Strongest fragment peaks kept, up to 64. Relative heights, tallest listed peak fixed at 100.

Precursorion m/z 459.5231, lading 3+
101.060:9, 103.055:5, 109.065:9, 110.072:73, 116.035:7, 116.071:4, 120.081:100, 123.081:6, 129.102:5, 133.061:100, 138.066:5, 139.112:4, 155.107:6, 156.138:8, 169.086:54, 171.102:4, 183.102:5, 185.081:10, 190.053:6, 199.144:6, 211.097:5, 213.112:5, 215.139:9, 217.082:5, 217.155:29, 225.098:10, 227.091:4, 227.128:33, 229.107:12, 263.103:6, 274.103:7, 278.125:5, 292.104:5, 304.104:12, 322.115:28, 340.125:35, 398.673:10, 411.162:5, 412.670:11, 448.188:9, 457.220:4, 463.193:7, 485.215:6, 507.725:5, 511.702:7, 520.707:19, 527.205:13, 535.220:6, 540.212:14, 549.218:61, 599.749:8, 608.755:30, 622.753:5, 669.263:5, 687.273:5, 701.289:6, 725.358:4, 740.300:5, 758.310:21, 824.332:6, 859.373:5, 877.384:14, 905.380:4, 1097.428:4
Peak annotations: 120.08 (imm. F), 133.06 (y_1), 110.07 (imm. H), 549.22 (b_10++), 340.13 (b_3), 322.12 (b_3-H2O), 520.71 (b_9++), 540.21 (b_10-H2O++), 412.67 (b_7++), 225.10 (int. SH), 511.70 (b_9-H2O++), 463.19 (b_8++), 274.10 (int. TDG), 116.04 (y_1-NH3), 263.10 (y_2-NH3), 535.22 (y_5-H2O), 701.29 (int. PSYHTD), 824.33 (b_7), 485.22 (int. HPSY), 687.27 (b_6), 217.08 (int. TD), 622.75 (b_11++), 669.26 (b_6-H2O), 411.16 (int. HTDG), 1097.43 (b_10)
Candidate: DSHPSYHTDGFN
Match confidence: firm
Could also be: none in contention
Molecular formula: C59H77N17O22
Calculated monoisotopic mass: 1375.5429 Da
Precursor mass error: +3.3 ppm
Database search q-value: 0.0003
Protein's organism: Mus musculus

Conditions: Species: Mus musculus. The sample: material: brain; strain: C57BL/KS; genotype: Lepr db/+; health: lean control; time: age 15 weeks. Enzyme field: none; sample not digested. The fragments were produced by HCD.